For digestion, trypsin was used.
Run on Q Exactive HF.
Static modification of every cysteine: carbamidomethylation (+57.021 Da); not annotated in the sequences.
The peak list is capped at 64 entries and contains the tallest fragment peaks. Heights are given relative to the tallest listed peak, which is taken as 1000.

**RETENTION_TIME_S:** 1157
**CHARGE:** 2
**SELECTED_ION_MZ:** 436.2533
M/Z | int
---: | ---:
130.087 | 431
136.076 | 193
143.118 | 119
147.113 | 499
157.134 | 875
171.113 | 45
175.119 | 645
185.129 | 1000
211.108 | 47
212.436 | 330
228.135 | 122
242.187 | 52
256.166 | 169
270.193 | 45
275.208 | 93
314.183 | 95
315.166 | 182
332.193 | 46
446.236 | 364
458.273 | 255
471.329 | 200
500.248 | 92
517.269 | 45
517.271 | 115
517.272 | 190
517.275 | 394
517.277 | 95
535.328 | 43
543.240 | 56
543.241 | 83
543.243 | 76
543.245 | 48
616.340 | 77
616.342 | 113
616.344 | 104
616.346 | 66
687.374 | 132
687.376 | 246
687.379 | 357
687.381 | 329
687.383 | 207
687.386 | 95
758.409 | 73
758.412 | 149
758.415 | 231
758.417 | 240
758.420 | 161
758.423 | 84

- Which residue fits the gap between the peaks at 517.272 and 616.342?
  Spacing 99.070 -> valine (V), residue mass 99.068.

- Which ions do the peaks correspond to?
  185.13 (b2), 157.13 (a2), 147.11 (y1), 130.09 (y1-NH3), 446.24 (y4), 687.38 (y7), 758.42 (y8), 517.27 (y5), 315.17 (y3-NH3), 256.17 (b3), 143.12 (AV-CO internal), 616.34 (y6), 314.18 (y3-H2O), 500.25 (y5-NH3), 332.19 (y3), 171.11 (AV internal)

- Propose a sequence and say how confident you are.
  IAAVANQGK
ID confidence: confident
Other contenders: nothing close